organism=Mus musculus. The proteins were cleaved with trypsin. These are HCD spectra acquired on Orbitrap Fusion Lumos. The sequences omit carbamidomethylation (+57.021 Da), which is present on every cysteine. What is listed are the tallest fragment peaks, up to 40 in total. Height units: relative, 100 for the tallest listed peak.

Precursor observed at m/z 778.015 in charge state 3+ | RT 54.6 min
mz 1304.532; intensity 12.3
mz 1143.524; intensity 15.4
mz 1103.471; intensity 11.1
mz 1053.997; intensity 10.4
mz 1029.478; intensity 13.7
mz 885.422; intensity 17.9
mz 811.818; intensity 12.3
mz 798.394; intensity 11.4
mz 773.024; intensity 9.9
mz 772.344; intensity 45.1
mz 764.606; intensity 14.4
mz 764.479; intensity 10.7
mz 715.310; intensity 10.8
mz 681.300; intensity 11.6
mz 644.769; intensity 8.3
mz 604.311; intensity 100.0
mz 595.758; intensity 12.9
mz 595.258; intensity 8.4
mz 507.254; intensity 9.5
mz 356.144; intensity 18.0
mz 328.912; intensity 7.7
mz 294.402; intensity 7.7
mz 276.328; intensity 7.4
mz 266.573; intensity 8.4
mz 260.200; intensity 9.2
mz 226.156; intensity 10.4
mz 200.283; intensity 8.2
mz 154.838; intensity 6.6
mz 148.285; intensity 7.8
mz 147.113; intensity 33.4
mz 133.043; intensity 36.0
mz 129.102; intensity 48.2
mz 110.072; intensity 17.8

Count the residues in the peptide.
21 residues.

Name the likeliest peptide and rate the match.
{"KPEELLSCADCGSSGHPSCLK": "99%"}

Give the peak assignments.
y1 +K	147.11
y2 +L	260.20
y4 +SC	507.25
y5 +P	604.31
y7 +GH	798.39
y8 +S	885.42
y10 +GS	1029.48
y11++ +C	595.26
y12 +D	1304.53
y15++ +SCA	811.82
b2 +KP	226.16
b10	1143.52
y1-H2O	129.10
b13-H2O++	715.31
precursor-NH3+++	772.34
int PEE	356.14
imm. H	110.07
imm. C(cam)	133.04

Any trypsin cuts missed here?
None.